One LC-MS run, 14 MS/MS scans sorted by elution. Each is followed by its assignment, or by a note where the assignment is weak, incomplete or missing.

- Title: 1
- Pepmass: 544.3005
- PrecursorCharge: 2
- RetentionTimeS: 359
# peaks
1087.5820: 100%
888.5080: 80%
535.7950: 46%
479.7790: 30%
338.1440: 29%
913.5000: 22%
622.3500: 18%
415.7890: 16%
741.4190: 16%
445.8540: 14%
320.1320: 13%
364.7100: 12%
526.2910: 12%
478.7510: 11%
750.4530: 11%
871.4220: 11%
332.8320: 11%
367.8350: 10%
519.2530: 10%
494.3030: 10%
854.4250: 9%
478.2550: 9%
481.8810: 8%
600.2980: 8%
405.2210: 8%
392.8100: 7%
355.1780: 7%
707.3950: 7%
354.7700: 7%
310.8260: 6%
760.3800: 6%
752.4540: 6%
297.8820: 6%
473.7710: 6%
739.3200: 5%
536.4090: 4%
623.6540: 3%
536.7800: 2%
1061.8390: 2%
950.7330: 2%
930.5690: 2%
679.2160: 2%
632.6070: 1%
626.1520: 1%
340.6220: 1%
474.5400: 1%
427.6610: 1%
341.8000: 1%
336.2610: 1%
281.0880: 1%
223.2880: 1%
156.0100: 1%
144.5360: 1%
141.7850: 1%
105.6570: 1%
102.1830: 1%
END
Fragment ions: precursor-NH3^2 535.7950, y9^2 479.7790, b3 338.1440, y6 622.3500, b3-H2O 320.1320, y7 750.4530, y4 494.3030, b7 707.3950
Leading candidate: EAHKAGLYAK
Certainty: 95%
Alternatives: nothing close
Precursor neutral mass: 1086.586 Da

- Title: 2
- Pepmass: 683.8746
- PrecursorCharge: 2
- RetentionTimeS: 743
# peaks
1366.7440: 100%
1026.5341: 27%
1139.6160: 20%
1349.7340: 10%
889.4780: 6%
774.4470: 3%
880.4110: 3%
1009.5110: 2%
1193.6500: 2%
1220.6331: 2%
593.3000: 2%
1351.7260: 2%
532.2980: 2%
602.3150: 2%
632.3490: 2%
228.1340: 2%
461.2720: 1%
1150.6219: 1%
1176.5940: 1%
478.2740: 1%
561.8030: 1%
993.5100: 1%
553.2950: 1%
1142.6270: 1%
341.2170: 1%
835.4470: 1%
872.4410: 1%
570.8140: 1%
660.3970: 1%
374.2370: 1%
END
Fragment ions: precursor 1366.7440, y9 1026.5341, y10 1139.6160, y8 889.4780, y7 774.4470, y9-NH3 1009.5110, b11 1220.6331, b5 593.3000, b11-NH3^2 602.3150, b2 228.1340, y4 461.2720, b4 478.2740, y10-NH3^2 561.8030, b9 993.5100, b3 341.2170, b7 835.4470, y8-NH3 872.4410, y6 660.3970, y3 374.2370
Leading candidate: NIIHDNKASNLK
Certainty: 99%
Alternatives: nothing close
Precursor neutral mass: 1365.735 Da

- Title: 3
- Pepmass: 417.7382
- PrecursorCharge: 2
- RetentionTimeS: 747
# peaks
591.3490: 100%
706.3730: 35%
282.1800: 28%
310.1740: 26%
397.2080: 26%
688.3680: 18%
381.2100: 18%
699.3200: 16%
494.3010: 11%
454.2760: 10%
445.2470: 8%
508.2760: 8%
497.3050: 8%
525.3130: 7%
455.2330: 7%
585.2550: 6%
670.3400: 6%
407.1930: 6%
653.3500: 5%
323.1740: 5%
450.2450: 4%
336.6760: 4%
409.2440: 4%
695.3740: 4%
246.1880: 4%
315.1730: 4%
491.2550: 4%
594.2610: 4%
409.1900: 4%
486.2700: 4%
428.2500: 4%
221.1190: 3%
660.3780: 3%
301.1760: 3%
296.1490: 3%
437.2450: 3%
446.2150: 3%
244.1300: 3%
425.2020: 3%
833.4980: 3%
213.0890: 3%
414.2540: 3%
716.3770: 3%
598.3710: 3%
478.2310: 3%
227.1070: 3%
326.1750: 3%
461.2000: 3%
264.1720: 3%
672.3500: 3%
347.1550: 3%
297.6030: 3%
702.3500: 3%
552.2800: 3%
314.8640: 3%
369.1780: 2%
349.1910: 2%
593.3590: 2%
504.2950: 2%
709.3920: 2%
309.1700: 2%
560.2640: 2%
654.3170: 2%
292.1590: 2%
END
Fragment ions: y5 591.3490, y6 706.3730, int PIA 282.1800, y2 310.1740, int DPIA 397.2080, b6 688.3680, y3 381.2100, y4 494.3010, int PIAY 445.2470, b5-NH3 508.2760, a5 497.3050, b5 525.3130, b3-H2O 323.1740, b4-NH3 437.2450, b2 244.1300, int DP 213.0890, b2-NH3 227.1070
Leading candidate: KDPIAYK
Certainty: 99%
Alternatives: nothing close
Precursor neutral mass: 833.462 Da

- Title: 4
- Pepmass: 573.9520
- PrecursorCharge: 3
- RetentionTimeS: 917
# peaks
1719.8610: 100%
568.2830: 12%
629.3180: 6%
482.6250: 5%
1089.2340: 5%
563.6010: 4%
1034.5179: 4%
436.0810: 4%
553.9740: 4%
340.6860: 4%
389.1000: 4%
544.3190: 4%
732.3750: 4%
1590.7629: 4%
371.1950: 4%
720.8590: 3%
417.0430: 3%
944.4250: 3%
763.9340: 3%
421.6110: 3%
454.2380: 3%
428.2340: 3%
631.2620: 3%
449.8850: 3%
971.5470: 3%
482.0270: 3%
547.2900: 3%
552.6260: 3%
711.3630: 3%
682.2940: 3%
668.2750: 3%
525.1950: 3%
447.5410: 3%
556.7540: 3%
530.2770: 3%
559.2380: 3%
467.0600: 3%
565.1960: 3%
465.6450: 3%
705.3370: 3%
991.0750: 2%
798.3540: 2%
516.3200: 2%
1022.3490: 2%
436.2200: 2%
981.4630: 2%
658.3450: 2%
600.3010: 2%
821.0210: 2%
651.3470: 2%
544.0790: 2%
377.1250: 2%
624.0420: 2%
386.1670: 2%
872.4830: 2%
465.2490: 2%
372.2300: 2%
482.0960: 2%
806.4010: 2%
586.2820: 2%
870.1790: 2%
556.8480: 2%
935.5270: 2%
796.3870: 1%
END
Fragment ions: precursor 1719.8610, precursor-NH3^3 568.2830, precursor-CH4SO^3 552.6260, b5 559.2380, y4 436.2200, y7 806.4010, b10^2 586.2820, y14^2 796.3870
Leading candidate: KEGEDKVQEQIAM[Oxidation]AK
Certainty: 90%
Alternatives: nothing close
Precursor neutral mass: 1718.834 Da

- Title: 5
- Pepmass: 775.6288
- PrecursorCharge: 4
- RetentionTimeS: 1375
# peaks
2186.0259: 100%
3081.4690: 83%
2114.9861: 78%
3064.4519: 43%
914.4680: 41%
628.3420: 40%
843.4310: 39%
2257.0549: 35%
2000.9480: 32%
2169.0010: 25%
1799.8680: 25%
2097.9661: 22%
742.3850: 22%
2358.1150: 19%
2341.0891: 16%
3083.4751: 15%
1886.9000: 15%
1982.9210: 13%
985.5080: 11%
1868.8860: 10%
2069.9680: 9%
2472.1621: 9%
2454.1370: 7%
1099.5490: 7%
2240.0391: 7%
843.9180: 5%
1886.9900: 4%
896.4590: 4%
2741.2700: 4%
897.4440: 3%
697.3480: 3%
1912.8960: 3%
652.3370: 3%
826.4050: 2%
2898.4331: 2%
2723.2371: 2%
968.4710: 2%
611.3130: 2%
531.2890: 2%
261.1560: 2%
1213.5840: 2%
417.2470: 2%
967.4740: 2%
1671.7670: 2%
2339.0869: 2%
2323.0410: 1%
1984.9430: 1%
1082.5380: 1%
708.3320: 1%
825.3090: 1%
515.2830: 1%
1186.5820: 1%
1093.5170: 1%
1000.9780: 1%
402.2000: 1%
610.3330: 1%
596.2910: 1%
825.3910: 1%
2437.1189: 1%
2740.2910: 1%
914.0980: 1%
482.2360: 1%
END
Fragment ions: b20 2186.0259, b19 2114.9861, y9 914.4680, y6 628.3420, y8 843.4310, b21 2257.0549, b18 2000.9480, b20-NH3 2169.0010, b16 1799.8680, b19-NH3 2097.9661, y7 742.3850, b22 2358.1150, b22-NH3 2341.0891, b17 1886.9000, b18-H2O 1982.9210, y10 985.5080, b17-H2O 1868.8860, b23 2472.1621, b23-H2O 2454.1370, y11 1099.5490, b21-NH3 2240.0391, y9-H2O 896.4590, y9-NH3 897.4440, b6 652.3370, y8-NH3 826.4050, b26-NH3 2723.2371, y10-NH3 968.4710, y6-NH3 611.3130, y5 531.2890, y2 261.1560, y12 1213.5840, y4 417.2470, y11-NH3 1082.5380, b5 515.2830, b10 1186.5820, b20^2 1093.5170, b18^2 1000.9780, b4 402.2000, b26 2740.2910, b26^3 914.0980, int PNGVN 482.2360
Leading candidate: TTAQIHTNYRDGLDVNSNNAATNPNGVNK
Certainty: 99%
Alternatives: nothing close
Precursor neutral mass: 3098.486 Da

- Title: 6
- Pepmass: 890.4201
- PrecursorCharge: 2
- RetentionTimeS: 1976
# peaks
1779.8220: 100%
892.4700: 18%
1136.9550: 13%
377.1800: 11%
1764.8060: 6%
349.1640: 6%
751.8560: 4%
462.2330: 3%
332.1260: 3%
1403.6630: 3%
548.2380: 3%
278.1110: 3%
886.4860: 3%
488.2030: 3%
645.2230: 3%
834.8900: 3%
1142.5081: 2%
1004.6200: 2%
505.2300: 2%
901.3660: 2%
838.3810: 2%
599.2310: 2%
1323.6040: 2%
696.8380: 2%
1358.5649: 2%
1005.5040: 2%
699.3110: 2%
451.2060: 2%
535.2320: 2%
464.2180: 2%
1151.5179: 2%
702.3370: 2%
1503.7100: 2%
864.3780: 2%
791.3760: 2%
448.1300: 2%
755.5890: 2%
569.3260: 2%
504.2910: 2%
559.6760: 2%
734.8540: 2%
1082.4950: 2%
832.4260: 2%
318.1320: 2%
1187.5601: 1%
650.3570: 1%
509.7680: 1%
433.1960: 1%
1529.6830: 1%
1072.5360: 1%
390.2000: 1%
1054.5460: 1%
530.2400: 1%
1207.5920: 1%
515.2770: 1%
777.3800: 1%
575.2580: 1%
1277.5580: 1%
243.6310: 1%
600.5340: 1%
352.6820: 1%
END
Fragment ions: precursor 1779.8220, b3 377.1800, y13^2 751.8560, y12 1403.6630, b2 278.1110, y7 886.4860, b4 464.2180, y12^2 702.3370, y10 1187.5601, y5 650.3570, y9 1072.5360, y3 390.2000, y9-H2O 1054.5460, b5-H2O 575.2580, b11 1277.5580
Leading candidate: NYVSEDDAVHFIQDK
Certainty: 90%
Alternatives: nothing close
Precursor neutral mass: 1778.826 Da

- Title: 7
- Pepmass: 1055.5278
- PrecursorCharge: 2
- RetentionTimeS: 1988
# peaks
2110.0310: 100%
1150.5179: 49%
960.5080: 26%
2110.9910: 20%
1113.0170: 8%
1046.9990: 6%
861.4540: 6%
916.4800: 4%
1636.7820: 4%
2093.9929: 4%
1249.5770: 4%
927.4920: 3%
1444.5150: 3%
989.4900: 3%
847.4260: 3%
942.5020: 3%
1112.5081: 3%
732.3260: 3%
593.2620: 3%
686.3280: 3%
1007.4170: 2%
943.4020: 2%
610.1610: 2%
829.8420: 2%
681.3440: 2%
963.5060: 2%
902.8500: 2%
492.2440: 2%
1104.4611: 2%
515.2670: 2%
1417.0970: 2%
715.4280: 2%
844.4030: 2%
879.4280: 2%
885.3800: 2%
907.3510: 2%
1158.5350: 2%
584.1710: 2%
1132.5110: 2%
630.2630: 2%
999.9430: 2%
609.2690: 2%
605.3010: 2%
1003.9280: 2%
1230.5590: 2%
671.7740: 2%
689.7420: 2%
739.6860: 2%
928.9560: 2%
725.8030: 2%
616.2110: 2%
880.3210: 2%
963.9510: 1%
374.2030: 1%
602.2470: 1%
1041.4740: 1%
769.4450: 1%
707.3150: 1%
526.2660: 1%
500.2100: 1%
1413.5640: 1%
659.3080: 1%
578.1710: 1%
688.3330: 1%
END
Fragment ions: precursor 2110.0310, y10 1150.5179, b9 960.5080, precursor-NH3^2 1046.9990, b8 861.4540, y11 1249.5770, b9-H2O 942.5020, b7-NH3 681.3440, y7 885.3800, y10-H2O 1132.5110
Leading candidate: IAALTNNYVPPAEAC[Carbamidomethyl]NTYK
Certainty: 60%
Alternatives: nothing close
Precursor neutral mass: 2109.041 Da

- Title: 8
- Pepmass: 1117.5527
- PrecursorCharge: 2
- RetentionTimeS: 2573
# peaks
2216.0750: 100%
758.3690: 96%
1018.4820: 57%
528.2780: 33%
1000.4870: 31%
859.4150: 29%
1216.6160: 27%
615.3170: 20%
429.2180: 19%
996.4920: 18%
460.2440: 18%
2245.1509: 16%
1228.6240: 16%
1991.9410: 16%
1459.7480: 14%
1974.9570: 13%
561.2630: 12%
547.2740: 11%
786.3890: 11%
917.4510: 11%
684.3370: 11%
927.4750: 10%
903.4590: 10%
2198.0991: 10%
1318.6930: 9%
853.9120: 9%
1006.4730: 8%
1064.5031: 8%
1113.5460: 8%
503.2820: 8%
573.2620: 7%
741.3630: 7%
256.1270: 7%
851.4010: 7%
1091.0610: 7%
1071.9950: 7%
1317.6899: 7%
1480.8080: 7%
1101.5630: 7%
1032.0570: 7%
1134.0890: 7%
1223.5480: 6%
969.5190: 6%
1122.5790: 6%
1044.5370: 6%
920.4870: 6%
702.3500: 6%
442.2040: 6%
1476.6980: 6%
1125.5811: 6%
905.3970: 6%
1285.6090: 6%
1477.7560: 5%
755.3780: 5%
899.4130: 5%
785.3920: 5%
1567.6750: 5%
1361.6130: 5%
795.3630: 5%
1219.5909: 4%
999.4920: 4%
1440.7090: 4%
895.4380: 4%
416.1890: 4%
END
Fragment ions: y7 758.3690, b9 1018.4820, b4 528.2780, b9-H2O 1000.4870, y8 859.4150, y11 1216.6160, b5 615.3170, b3 429.2180, y18^2 996.4920, y4 460.2440, b11 1228.6240, y18 1991.9410, y18-NH3 1974.9570, y5 547.2740, b8 917.4510, b6-H2O 684.3370, y17^2 903.4590, y12 iso1 1318.6930, y16^2 853.9120, y9 1006.4730, y12 1317.6899, y10-H2O 1101.5630, b6 702.3500, b8-H2O 899.4130, b7-H2O 785.3920
Leading candidate: IEWVSSTNTPIFTPNSPDTK
Certainty: 99%
Alternatives: nothing close
Precursor neutral mass: 2233.091 Da

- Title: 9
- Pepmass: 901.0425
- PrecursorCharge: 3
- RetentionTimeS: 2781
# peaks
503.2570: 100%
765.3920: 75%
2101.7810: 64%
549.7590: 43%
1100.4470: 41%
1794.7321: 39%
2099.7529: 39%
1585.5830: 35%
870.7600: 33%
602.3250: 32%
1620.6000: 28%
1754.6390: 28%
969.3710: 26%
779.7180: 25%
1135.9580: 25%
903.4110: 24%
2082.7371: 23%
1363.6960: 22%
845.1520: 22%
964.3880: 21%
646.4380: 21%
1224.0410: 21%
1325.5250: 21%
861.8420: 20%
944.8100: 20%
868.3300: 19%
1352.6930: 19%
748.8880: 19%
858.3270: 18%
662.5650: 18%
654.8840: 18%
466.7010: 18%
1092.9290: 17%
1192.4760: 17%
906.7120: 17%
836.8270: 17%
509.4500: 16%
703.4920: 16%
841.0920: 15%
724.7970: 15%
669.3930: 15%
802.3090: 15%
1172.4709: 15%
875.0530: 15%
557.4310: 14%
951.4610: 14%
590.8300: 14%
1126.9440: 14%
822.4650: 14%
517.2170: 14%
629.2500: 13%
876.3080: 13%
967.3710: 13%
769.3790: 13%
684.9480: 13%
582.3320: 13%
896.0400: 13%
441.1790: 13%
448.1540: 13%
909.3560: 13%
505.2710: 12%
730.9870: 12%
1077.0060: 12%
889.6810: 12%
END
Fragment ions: y4 503.2570, y6 765.3920, y8^2 549.7590, b16 2099.7529, b13-H2O 1585.5830, y5 602.3250, b16-NH3 2082.7371, b11 1325.5250, b10-H2O 1192.4760, b13^2 802.3090, y7 951.4610, b18-NH3^2 1126.9440, b4 517.2170, b7 909.3560
Leading candidate: C[Carbamidomethyl]RAENDYATEDFMM[Oxidation]WYVAEQR
Certainty: 75%
Alternatives: C[Carbamidomethyl]RAENDYATEDFM[Oxidation]MWYVAEQR [10%]
Precursor neutral mass: 2700.106 Da

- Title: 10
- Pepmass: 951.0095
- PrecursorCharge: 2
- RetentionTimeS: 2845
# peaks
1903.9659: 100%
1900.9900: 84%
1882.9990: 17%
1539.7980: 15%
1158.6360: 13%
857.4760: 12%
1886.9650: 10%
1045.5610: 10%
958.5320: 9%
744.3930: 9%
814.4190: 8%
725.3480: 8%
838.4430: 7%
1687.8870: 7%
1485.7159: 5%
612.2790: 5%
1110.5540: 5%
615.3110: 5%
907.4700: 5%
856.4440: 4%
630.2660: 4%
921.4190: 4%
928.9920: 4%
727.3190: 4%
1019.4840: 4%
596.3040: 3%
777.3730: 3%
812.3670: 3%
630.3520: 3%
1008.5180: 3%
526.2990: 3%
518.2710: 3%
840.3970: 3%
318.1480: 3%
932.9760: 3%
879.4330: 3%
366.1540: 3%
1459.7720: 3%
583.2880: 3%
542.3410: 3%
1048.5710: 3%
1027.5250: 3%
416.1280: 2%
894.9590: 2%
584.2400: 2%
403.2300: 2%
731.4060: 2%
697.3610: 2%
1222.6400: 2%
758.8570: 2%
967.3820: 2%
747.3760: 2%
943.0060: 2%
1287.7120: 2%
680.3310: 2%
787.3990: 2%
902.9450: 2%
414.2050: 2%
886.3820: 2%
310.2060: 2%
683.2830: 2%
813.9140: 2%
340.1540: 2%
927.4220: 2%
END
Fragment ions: precursor 1900.9900, y10 1158.6360, y7 857.4760, y9 1045.5610, y8 958.5320, y6 744.3930, b7-H2O 725.3480, b8-H2O 838.4430, b8 856.4440, b6-H2O 596.3040, y5 630.3520, y3 403.2300, y11 1287.7120, y14^2 787.3990
Leading candidate: ITIDGNEISTLNLNDLR
Certainty: 99%
Alternatives: nothing close
Precursor neutral mass: 1900.004 Da

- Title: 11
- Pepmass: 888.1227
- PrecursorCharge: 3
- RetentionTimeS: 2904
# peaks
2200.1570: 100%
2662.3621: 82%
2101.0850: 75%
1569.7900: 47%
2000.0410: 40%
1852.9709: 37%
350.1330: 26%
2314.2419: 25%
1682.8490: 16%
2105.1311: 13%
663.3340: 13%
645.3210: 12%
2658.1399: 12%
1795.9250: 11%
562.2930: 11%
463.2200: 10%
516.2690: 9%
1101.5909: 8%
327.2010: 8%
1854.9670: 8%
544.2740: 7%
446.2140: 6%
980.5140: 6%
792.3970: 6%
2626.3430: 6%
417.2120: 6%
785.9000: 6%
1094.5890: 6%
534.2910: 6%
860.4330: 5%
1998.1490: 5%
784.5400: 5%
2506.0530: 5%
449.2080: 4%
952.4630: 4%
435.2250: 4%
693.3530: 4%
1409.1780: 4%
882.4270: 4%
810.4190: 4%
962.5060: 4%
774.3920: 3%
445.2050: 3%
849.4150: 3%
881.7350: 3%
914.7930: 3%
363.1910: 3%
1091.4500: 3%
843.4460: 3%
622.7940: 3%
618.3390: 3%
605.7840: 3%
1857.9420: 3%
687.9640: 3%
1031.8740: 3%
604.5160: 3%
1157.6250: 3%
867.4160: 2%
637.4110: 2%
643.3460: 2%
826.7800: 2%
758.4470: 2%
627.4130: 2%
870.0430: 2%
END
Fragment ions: y20 2200.1570, precursor 2662.3621, y19 2101.0850, y14 1569.7900, y18 2000.0410, y17 1852.9709, b3 350.1330, y15 1682.8490, b6 663.3340, b6-H2O 645.3210, y16 1795.9250, b5 562.2930, b4 463.2200, int PTK 327.2010, b5-H2O 544.2740, b9 980.5140, b7-H2O 792.3970, a5 534.2910, a4 435.2250, b7 810.4190, b9-H2O 962.5060, b4-H2O 445.2050, b8-H2O 849.4150, y3 363.1910, b8 867.4160
Leading candidate: EGYIVTFGIIPTKPETGYGYIESK
Certainty: 90%
Alternatives: nothing close
Precursor neutral mass: 2661.346 Da

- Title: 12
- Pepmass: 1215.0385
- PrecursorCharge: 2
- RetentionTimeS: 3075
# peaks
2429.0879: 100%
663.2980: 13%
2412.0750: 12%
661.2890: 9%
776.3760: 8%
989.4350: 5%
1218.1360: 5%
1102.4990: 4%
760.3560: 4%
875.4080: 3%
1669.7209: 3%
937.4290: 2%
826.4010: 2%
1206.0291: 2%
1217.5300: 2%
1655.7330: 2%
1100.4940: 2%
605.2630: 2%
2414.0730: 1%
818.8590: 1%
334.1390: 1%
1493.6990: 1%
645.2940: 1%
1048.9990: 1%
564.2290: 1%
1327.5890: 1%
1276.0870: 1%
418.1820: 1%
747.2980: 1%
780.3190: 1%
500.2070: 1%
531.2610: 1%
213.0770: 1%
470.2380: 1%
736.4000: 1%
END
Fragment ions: precursor 2429.0879, b6 663.2980, y6 661.2890, b7 776.3760, y9 989.4350, y10 1102.4990, y7 760.3560, b14 1669.7209, precursor-H2O^2 1206.0291, y14-NH3^2 818.8590, b3 334.1390, y13 1493.6990, b6-H2O 645.2940, b5 564.2290, b11 1327.5890
Leading candidate: GFETEVLC[Carbamidomethyl]YDILDNVGDENAR
Certainty: 90%
Alternatives: nothing close
Precursor neutral mass: 2428.062 Da

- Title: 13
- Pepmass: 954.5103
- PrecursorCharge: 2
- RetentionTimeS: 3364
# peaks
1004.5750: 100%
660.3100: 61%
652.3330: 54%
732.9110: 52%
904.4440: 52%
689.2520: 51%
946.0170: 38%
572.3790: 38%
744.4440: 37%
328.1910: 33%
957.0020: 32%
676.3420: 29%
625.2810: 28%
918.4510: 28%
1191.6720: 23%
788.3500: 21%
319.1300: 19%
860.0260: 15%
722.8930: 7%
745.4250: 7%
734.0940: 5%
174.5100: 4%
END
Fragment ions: y8 1004.5750, b8 904.4440, precursor-NH3^2 946.0170, y6 744.4440, b3 328.1910, b6 676.3420, b7-NH3 788.3500
Leading candidate: LDVYANEVFIQTLINR
Certainty: 90%
Alternatives: nothing close
Precursor neutral mass: 1907.006 Da

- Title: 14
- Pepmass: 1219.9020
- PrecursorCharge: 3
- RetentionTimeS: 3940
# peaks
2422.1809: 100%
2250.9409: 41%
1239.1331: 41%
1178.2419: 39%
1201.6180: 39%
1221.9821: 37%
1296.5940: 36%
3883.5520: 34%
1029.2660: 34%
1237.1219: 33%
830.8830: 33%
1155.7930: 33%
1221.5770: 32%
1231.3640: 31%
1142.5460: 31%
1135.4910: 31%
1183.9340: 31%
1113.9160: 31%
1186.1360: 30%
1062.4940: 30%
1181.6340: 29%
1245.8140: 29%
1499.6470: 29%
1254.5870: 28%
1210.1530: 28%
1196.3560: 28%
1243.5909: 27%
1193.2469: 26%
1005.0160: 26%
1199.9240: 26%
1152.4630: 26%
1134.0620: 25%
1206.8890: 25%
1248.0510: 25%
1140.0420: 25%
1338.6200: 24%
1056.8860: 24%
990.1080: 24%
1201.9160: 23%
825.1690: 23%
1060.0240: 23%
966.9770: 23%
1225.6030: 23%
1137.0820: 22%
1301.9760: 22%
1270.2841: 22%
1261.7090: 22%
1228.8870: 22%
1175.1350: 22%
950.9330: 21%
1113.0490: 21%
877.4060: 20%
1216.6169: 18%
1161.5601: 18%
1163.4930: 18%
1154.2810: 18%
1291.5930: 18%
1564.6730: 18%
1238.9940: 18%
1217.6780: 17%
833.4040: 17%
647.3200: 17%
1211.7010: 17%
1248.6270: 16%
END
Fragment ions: b20 2250.9409, b14 1499.6470, y22-NH3^2 1243.5909, b9 877.4060
Leading candidate: FGSNDATIAYDSQEEVYTQMFAELDTAVAELTK
Certainty: 60%
Alternatives: nothing close
Precursor neutral mass: 3656.684 Da

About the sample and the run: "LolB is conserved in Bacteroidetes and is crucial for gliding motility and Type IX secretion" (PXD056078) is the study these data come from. Derived from Flavobacterium johnsoniae. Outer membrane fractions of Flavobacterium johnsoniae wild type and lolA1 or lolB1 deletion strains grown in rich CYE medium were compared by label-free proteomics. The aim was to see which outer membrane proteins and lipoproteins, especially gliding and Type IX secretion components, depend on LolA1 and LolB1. The proteins underwent trypsin digestion. The instrument used was timsTOF Pro.